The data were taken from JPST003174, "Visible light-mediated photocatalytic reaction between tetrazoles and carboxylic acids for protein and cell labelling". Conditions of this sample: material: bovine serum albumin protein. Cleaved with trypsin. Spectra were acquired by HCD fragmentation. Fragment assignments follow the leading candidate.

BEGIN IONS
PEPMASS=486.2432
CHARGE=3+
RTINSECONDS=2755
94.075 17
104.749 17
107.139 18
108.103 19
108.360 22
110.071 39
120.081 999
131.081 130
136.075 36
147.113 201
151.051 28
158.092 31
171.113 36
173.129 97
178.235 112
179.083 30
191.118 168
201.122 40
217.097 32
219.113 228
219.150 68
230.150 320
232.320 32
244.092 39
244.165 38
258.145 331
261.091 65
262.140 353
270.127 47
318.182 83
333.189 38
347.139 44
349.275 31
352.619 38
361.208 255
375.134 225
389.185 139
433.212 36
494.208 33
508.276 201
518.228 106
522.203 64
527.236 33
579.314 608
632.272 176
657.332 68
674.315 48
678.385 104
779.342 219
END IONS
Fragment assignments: y(1) 147.113 | y(2) 262.140 | y(3) 361.208 | y(4) 508.276 | y(5) 579.314 | y(6) 678.385 | b(2) 258.145 | b(3) 389.185 | b(4) 518.228 | b(5) 632.272 | b(6) 779.342 | a(1) 131.081 | a(2) 230.150 | VA internal 171.113 | AF-CO internal 191.118 | AF internal 219.113 | EN internal 244.092 | ME internal 261.091 | FVA internal 318.182 | MEN internal 375.134 | AFVD internal 433.212 | MENF internal 522.203 | immonium F 120.081
Best match: [Carbamidomethyl]-TVMENFVAFVDK - 75%